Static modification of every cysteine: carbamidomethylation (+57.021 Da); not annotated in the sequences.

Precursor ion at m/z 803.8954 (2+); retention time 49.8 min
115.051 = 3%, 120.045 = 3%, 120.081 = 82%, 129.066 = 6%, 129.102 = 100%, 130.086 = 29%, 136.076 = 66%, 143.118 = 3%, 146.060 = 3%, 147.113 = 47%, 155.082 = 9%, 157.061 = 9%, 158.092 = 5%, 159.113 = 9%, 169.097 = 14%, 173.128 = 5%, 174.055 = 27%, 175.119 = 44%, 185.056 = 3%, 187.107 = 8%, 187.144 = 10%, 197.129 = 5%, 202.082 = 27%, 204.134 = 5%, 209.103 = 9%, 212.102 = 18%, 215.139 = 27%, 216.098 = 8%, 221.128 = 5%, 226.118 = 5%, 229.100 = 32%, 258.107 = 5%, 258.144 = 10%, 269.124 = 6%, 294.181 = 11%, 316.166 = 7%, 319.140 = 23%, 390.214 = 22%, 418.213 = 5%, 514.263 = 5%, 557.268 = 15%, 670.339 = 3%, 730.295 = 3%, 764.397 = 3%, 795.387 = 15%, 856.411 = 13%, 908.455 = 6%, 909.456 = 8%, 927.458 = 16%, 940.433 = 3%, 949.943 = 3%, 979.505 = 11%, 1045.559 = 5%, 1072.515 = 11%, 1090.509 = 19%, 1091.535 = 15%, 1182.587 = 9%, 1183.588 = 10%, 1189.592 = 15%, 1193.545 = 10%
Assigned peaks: 147.113 y1 +K; 557.268 y5; 670.339 y6 +L; 856.411 y8 +GE; 927.458 y9 +A; 1090.509 y10 +Y; 1189.592 y11 +V; 115.051 b2 +GG; 319.140 b4 +FG; 418.213 b5 +V; 129.102 y1-H2O; 130.086 y1-NH3; 909.456 y9-H2O; 1072.515 y10-H2O; 390.214 a5; 795.387 precursor-NH3(2+); 129.066 internal AG; 258.107 internal AGE; 120.081 imm F; 136.076 imm Y
Candidate: GGFGVVYAGELHDGTK (confidence 0.99)
Modified residues: none; Formula: C72H107N19O23; Calculated mass: 1605.7787 Da; Bonds covered: 9 of 15; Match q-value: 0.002; Residues the ladder does not order: F3-G4, G9-E10, H12-T15

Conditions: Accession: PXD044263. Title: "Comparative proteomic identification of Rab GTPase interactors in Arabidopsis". Sample: Arabidopsis thaliana. Sample details: strain: Col-0; material: roots; treatment: naphthyl acetic acid; dose: 5 µM; time: 3 days after treatment (17 days growth); medium: 0.3x Murashige and Skoog, 1% sucrose, liquid; extract: anti-GFP co-immunoprecipitation of crosslinked microsomes. The sample was digested using trypsin. MS used: Q Exactive.